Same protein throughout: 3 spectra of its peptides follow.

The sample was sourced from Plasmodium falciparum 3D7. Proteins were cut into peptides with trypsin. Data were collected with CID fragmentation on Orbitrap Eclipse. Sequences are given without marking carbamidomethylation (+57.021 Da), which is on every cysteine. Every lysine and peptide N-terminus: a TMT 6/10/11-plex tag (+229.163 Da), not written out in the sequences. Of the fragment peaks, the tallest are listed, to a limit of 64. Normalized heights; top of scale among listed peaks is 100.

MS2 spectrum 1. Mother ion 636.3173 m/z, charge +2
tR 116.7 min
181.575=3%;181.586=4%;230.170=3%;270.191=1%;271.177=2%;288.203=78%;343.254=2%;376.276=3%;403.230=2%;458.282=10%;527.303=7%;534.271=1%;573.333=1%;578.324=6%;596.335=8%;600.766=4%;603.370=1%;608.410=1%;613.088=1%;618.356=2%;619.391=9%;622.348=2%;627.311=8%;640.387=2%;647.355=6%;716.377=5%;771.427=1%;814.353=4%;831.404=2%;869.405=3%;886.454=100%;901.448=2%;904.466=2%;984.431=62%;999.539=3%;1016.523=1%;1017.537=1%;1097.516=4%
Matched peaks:
288.203 y2 +IR
403.230 y3 +D
534.271 y4 +M
647.355 y5 +L
814.353 y6 +S(ph)
343.254 b1 +I
458.282 b2 +D
869.405 b5 +S(ph)LM
984.431 b6 +D
1097.516 b7 +I
270.191 y2-H2O
271.177 y2-NH3
716.377 y6-H3PO4
831.404 y7-H3PO4
527.303 b3-H3PO4
640.387 b4-H3PO4
771.427 b5-H3PO4
886.454 b6-H3PO4
999.539 b7-H3PO4
627.311 p-H2O++
230.170 cleaved tag
Best match: IDS(ph)LMDIR, 99%

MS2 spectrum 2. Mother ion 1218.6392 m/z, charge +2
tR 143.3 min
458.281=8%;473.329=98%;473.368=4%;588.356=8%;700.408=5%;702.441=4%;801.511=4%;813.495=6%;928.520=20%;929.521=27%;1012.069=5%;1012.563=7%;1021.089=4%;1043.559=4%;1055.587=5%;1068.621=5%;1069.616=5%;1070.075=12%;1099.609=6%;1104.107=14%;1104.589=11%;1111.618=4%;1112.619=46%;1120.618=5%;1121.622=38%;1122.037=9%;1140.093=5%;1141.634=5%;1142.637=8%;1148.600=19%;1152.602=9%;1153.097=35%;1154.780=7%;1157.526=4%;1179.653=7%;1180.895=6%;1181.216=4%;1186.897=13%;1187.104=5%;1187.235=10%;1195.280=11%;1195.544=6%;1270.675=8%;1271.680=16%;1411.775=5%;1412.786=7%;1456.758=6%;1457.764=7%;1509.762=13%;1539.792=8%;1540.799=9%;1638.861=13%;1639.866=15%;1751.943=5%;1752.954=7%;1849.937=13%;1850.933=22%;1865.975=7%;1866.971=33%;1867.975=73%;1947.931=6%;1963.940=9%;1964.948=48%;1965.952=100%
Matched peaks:
473.329 y2 +PK
588.356 y3 +D
1849.937 y14
458.281 b2 +LD
700.408 b4 +EL
813.495 b5 +I
928.520 b6 +D
1141.634 b8 +NV
1270.675 b9 +E
1963.940 b15
1068.621 y8-H3PO4
1148.600 y8-H2O
1865.975 b15-H3PO4
1069.616 y8-H3PO4 iso1
1850.933 y14 iso1
Best match: LDELIDNVEGQT(ph)VIDPK, 99%

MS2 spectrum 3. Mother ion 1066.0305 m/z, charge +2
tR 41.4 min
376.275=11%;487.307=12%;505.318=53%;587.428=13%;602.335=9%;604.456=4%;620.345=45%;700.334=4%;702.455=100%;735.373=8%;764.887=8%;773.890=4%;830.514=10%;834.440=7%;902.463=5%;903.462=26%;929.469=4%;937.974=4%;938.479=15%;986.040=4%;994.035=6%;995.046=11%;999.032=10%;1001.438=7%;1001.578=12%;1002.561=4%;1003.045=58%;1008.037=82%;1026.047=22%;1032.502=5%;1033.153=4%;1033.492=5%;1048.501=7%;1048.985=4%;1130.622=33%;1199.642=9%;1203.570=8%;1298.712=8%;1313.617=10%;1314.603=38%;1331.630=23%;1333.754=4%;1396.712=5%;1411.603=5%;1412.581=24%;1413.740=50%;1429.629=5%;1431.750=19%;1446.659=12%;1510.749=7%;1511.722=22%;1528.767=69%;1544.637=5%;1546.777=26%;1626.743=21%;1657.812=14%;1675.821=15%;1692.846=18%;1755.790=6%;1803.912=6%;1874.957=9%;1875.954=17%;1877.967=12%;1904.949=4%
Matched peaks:
376.275 y1 +K
505.318 y2 +E
620.345 y3 +D
735.373 y4 +D
834.440 y5 +V
1001.438 y6 +S(ph)
1544.637 y11
587.428 b1 +K
702.455 b2 +D
830.514 b3 +Q
1001.578 b5 +GN
1130.622 b6 +E
1511.722 b9 +S(ph)VD
1626.743 b10 +D
1755.790 b11 +E
487.307 y2-H2O
602.335 y3-H2O
903.462 y6-H3PO4
1032.502 y7-H3PO4
1203.570 y9-H3PO4
1331.630 y10-H3PO4
1411.603 y10-H2O
1412.581 y10-NH3
1446.659 y11-H3PO4
1199.642 b7-H3PO4
1298.712 b8-H3PO4
1413.740 b9-H3PO4
1528.767 b10-H3PO4
764.887 b10-H3PO4++
1657.812 b11-H3PO4
Best match: KDQGNES(ph)VDDEK, 99%

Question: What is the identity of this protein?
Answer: Pre-mRNA-processing factor 6, putative (PF3D7_1110200, Q8IIR0).

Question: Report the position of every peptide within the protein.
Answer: IDSLMDIR (105-112), LDELIDNVEGQTVIDPK (370-386), KDQGNESVDDEK (1260-1271).

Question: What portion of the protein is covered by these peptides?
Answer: Covered residues: 37/1329 (3%).